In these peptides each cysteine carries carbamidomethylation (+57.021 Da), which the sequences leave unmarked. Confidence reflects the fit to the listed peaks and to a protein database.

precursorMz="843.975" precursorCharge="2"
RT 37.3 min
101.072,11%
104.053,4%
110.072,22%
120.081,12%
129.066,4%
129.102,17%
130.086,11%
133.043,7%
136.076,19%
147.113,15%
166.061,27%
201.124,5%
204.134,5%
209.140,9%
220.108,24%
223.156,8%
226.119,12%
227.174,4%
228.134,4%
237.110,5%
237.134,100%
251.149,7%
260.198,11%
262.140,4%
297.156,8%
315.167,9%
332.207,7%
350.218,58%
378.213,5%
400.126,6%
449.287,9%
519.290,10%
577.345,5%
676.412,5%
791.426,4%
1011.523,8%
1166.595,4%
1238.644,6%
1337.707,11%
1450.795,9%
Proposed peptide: VHIVQVDVSSSYILK, confident
Monoisotopic mass: 1685.9352 Da; Bonds covered: 8 of 14; Protein: Plasma protease C1 inhibitor (LOC106602690, A0A1S3RGH0); Protein positions: 106-120; Precursor neutral mass: 1685.935 Da; Order not fixed by the main ion series: V1-H2, V8-I13
Fragment annotation: immonium Q (101.072), immonium H (110.072), y1-H2O (129.102), y1-NH3 (130.086), immonium Y (136.076), y1 (147.113), a2 (209.140), internal HI-CO (223.156), internal IL (227.174), internal VQ (228.134), b2 (237.134), internal HI (251.149), y2 (260.198), b3-H2O (332.207), b3 (350.218), b4 (449.287), b5 (577.345), b6 (676.412), b7 (791.426), y9 (1011.523), y11 (1238.644), y12 (1337.707), y13 (1450.795)

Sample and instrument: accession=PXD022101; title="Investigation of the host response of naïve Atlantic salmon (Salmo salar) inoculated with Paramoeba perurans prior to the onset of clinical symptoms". The sample was prepared from Salmo salar. Experimental condition: material: blood serum. Enzyme: trypsin. Fragment spectra were generated by HCD and measured on Q Exactive.